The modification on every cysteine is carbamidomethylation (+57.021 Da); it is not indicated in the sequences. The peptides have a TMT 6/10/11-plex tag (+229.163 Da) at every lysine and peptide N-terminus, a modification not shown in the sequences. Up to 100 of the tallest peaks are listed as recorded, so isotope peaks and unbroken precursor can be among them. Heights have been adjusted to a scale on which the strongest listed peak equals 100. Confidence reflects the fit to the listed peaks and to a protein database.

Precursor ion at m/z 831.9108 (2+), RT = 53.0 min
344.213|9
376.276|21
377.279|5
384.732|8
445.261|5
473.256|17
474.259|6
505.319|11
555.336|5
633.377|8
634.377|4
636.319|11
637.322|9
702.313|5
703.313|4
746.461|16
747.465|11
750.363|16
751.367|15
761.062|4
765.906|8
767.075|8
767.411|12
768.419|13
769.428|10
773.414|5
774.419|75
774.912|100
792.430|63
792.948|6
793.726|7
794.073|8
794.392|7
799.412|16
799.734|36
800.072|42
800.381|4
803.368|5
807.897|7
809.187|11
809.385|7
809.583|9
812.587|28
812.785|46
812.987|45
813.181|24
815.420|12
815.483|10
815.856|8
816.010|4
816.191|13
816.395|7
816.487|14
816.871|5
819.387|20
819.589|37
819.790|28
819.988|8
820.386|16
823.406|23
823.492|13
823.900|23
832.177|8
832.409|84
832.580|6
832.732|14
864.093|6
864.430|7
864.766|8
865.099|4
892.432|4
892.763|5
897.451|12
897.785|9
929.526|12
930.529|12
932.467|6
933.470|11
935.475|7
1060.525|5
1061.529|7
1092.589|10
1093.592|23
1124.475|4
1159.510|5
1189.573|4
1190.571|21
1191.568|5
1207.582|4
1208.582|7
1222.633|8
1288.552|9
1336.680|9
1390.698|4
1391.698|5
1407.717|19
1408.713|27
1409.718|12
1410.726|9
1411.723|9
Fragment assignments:
344.213	b1
376.276	y1
377.279	y1 13C
445.261	a2
473.256	b2
474.259	b2 13C
505.319	y2
633.377	y3
634.377	y3 13C
636.319	b3
637.322	b3 13C
746.461	y4
747.465	y4 13C
750.363	b4
751.367	b4 13C
815.483	y5-H3PO4
819.387	b5-H3PO4
823.406	p-NH3^2
929.526	y6-H3PO4
930.529	y6-H3PO4 13C
932.467	b6-H3PO4
1060.525	b7-H3PO4
1061.529	b7-H3PO4 13C
1092.589	y7-H3PO4
1189.573	b8-H3PO4
1190.571	y7
1191.568	y7 13C
Suggested sequence: NEYNS(ph)LQEK, probability 0.99
Mods: phosphorylation on S5
Molecular formula: C63[13C]8H114N15[15N]2O26P
Calculated mass: 1661.8068 Da
Mass error: +0.2 ppm
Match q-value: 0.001
Protein: Cation transporting P-ATPase (PF3D7_0504000, Q8I461)
Taxon: Plasmodium falciparum
Stretches of unproven order: none

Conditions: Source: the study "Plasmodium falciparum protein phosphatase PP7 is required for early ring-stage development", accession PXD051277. Sample organism: Plasmodium falciparum 3D7. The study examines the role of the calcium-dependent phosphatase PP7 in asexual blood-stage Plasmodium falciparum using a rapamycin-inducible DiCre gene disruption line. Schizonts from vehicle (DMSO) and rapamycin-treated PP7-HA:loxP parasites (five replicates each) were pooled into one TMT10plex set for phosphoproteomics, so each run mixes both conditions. Sample conditions: strain: 3D7 DiCre PP7-HA:loxP; material: schizonts (saponin-lysed parasite pellet); medium: RPMI 1640 with Albumax II in human erythrocytes; extract: SMOAC phosphopeptide enrichment, basic reversed-phase fractionation; tmt channels: vehicle (DMSO) vs rapamycin-induced PP7 disruption, 5 each; fraction: fraction 4. Digestion enzyme: trypsin. Mass spectrometer: Orbitrap Eclipse. Fragmentation method: CID.